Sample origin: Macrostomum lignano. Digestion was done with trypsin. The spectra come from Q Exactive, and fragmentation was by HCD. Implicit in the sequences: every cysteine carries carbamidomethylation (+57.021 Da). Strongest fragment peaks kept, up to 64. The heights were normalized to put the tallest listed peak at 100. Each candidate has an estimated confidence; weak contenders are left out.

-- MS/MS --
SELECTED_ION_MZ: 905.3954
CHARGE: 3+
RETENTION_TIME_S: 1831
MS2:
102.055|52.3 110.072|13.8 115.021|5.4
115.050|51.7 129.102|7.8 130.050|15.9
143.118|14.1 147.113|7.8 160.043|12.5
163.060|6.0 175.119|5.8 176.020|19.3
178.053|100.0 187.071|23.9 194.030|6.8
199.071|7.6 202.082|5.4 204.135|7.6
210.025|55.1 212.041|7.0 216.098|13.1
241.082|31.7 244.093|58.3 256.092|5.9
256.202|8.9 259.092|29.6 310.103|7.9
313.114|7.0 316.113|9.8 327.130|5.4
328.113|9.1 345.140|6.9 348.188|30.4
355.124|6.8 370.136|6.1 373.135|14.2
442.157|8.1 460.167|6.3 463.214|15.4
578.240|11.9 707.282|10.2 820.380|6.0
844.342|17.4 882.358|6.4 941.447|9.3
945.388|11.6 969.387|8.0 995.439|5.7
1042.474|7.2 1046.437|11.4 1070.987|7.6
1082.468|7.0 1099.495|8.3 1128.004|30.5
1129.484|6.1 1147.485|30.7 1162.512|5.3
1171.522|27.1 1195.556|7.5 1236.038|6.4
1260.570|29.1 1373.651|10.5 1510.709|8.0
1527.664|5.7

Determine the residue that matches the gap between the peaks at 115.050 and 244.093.
The peaks are 129.043 apart, matching glutamate (E) with residue mass 129.043.

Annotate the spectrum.
mz,ion
102.055,immonium E
110.072,immonium H
115.050,b2
129.102,y1-H2O
147.113,y1
187.071,internal-GE
202.082,internal-SGG
204.135,y2
216.098,a3
241.082,internal-EE-H2O
244.093,b3
259.092,internal-EE
316.113,internal-GEE
345.140,y7-H2O++
348.188,y4
355.124,b4-H2O
373.135,b4
442.157,b5-H2O
460.167,b5
463.214,y5
578.240,y6
707.282,y7
820.380,y15++
844.342,y8
941.447,y17++
945.388,y9
995.439,b20-H2O++
1042.474,y19++
1046.437,y10
1070.987,y20++
1099.495,y21++
1128.004,y22++
1129.484,y11-H2O
1147.485,y11
1162.512,y23-H2O++
1171.522,y23++
1236.038,y24++
1260.570,y12
1373.651,y13
1510.709,y14

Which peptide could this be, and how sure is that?
GGEESGGGSDLEEHIITTTHEDDGSGK
Probability correct: 0.99
Close rivals: none

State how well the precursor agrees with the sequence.
The deviation from the calculated m/z of 905.3935 is +2.1 ppm.